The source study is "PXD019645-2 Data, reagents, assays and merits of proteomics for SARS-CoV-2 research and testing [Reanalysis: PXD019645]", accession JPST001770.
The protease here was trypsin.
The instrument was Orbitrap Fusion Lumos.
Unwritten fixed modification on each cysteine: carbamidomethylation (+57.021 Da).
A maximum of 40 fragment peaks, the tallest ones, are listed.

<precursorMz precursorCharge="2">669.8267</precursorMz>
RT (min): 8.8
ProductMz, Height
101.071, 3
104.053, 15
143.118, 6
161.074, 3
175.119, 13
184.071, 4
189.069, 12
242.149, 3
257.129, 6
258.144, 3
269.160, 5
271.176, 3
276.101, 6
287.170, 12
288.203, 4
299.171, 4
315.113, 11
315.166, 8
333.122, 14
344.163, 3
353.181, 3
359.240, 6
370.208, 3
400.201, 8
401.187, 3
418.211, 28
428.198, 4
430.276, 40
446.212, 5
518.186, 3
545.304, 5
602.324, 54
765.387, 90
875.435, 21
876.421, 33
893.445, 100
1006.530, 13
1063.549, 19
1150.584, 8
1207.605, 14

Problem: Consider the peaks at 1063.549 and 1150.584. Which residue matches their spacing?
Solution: The observed gap, 87.035, agrees with the residue mass of serine (S), 87.032.

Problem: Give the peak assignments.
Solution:
  175.119 y1 +R
  288.203 y2 +L
  359.240 y3 +A
  430.276 y4 +A
  545.304 y5 +D
  602.324 y6 +G
  765.387 y7 +Y
  893.445 y8 +Q
  1006.530 y9 +I
  1063.549 y10 +G
  1150.584 y11 +S
  1207.605 y12 +G
  189.069 b2 +MG
  276.101 b3 +S
  333.122 b4 +G
  271.176 y2-NH3
  875.435 y8-H2O
  876.421 y8-NH3
  315.113 b4-H2O
  428.198 b5-H2O
  161.074 a2
  242.149 int. IQ
  258.144 int. SGI
  299.171 int. GIQ
  315.166 int. GSGI
  101.071 immonium Q
  104.053 immonium M

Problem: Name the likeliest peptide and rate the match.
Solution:
1. MGSGIQYGDAALR 99%